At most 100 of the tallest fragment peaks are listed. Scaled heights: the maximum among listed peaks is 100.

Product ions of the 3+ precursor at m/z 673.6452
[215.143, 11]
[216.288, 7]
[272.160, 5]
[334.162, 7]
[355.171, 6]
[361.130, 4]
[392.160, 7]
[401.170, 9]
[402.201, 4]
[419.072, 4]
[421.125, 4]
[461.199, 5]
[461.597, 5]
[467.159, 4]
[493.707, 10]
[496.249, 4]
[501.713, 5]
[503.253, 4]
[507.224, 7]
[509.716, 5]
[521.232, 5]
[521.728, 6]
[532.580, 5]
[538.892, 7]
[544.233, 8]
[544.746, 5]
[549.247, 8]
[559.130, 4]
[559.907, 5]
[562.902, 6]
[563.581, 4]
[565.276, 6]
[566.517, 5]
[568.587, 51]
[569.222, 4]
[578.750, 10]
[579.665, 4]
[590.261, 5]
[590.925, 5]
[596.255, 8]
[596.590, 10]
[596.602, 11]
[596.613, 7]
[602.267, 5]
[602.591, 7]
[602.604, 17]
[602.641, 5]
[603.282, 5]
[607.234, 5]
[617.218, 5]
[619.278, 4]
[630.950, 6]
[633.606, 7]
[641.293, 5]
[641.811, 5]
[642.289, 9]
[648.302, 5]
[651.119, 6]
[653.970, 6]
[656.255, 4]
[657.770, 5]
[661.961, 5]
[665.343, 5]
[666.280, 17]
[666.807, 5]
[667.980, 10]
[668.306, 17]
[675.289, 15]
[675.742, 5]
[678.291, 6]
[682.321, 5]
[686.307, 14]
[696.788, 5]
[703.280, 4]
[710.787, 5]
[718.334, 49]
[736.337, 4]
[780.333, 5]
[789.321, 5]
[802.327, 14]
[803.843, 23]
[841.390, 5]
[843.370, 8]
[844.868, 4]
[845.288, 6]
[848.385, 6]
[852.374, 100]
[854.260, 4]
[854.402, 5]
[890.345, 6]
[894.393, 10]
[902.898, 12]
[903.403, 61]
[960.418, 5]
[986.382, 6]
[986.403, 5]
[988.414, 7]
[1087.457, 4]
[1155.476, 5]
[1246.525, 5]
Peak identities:
718.334 y5
903.403 y7 +GQ
509.716 y8++ +D
678.291 y11++ +AEH
803.843 y14++ +GGH
852.374 y15++ +P
902.898 y16++ +T
602.267 y16+++
215.143 b2 +TL
843.370 y15-H2O++
894.393 y16-NH3++
642.289 b13-H2O++
667.980 prec-NH3+++
Proposed sequence: TLTPGGHAEHDGQPYC[+71.0371]HK
Match confidence: 90%
Lower-ranked matches: n/a
Mods: propionamide on C16 | Molecular formula: C86H127N27O28S | Calculated monoisotopic mass: 2017.9065 Da | Precursor error: +3.6 ppm | Share of listed intensity explained: 34% | Bond coverage: 7 of 17 | Protein: Cysteine-rich protein 2 (CRIP2, P52943) | Species: Homo sapiens | Measured neutral mass: 2017.914 Da | Order not fixed by the main ion series: T1-L2, G5-H7, A8-H10, G12-Q13, P14-K18

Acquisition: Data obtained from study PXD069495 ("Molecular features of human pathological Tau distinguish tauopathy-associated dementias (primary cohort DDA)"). The biological source of the sample is Homo sapiens. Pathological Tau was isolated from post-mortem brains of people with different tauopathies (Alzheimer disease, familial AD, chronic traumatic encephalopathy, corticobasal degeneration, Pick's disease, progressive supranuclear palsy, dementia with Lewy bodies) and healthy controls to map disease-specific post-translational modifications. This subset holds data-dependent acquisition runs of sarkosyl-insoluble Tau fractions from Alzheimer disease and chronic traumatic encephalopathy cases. Sample conditions: material: cerebral cortex; clinical group: chronic traumatic encephalopathy; extract: sarkosyl-insoluble fraction. The sample was digested using trypsin. Mass spectrometer: timsTOF Pro.